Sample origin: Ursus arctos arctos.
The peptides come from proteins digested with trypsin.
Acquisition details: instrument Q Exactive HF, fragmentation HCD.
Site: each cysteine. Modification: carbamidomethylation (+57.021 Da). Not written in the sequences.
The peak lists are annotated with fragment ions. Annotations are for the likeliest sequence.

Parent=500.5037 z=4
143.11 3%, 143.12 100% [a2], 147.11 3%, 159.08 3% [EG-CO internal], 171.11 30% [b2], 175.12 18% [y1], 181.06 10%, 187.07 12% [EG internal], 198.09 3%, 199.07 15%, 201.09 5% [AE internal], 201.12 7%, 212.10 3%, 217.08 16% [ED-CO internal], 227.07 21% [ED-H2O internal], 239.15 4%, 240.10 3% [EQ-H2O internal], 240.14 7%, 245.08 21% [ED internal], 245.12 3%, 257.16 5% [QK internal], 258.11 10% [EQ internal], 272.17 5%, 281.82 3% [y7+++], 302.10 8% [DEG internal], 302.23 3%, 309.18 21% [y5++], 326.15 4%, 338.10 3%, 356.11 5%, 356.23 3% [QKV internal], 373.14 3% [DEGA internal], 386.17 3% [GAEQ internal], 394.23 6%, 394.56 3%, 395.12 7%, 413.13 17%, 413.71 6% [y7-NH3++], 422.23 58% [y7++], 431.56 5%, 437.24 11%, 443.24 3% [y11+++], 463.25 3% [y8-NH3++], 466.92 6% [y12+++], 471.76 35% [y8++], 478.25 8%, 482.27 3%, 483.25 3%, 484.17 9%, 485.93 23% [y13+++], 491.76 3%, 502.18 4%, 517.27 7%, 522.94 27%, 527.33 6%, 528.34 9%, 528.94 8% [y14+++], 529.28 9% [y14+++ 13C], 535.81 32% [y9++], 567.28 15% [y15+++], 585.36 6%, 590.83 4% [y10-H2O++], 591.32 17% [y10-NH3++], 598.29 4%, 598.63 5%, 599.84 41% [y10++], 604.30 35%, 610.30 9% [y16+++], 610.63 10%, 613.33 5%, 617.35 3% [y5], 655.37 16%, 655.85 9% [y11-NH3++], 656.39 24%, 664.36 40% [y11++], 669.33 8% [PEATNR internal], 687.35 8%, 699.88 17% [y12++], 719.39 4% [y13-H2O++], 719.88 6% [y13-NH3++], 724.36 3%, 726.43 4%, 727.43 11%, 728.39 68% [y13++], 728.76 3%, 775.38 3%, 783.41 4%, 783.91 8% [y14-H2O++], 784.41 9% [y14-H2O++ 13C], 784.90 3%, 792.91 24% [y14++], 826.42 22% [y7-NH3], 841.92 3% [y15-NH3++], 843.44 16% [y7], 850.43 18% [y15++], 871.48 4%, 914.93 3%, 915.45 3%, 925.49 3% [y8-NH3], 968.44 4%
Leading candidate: AVEDEGAEQKVPEATNRR
P(correct): 99%
Alternative assignments: none close
Modified residues: none
Molecular formula: C81H135N27O32
Backbone bonds with an ion: 12 of 17
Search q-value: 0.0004
From protein: Antithrombin-III (SERPINC1, A0A452RZB4)
Position in protein: 63-80
Order not fixed by the main ion series: A1-V2, P12-E13, A14-R17